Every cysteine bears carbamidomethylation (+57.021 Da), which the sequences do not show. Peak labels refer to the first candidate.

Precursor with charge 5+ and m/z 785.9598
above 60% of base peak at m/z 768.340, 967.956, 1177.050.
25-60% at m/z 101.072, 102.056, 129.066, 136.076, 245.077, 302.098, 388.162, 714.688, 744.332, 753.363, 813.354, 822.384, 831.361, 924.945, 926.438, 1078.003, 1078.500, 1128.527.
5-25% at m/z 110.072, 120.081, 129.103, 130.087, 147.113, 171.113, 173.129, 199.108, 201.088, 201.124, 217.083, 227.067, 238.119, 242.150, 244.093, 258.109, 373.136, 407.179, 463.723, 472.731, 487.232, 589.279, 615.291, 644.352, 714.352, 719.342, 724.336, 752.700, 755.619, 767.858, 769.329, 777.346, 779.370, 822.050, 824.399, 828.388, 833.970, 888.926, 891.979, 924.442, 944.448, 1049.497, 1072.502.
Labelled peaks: 101.072 = imm(Q), 102.056 = imm(E), 110.072 = imm(H), 129.066 = internal GA, 129.103 = y1-18, 130.087 = y1-17, 136.076 = imm(Y), 147.113 = y1, 171.113 = internal GI, 173.129 = internal SL-28, 199.108 = internal PT, 201.088 = internal AE, 201.124 = internal SL, 217.083 = internal ES, 227.067 = internal DE-18, 242.150 = internal LQ, 244.093 = internal QD, 245.077 = internal DE, 258.109 = internal QE, 302.098 = internal DEG, 373.136 = internal QDE, 388.162 = b3, 407.179 = b7-18^2+, 463.723 = b8-18^2+, 472.731 = b8^2+, 487.232 = b4, 615.291 = b5, 724.336 = y12^2+, 744.332 = b6, 767.858 = y13^2+, 813.354 = b7-18, 824.399 = y14^2+, 831.361 = b7, 888.926 = y15^2+, 924.442 = y16^2+, 924.945 = y16^2+ isotope, 926.438 = b8-18, 944.448 = b8, 967.956 = y17^2+, 1049.497 = y18^2+, 1072.502 = b9, 1078.003 = y19^2+, 1078.500 = y19^2+ isotope, 1128.527 = y20^2+, 1177.050 = y21^2+
Candidates:
#1 SYHVQESLQDEGAEPTGYSAELSSEGIRDDRNEEK (very strong)
Formula: C162H249N47O67
Calculated mass: 3924.7522 Da
Share of listed intensity explained: 71%
Organism: Homo sapiens
Observed mass: 3924.763 Da
Order not shown by the fragments: S1-H3, D10-E14, S24-E34

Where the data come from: The sample is from Homo sapiens. Conditions of this sample: method: Q Exactive, LC-MS/MS. Peptide fragmentation: HCD.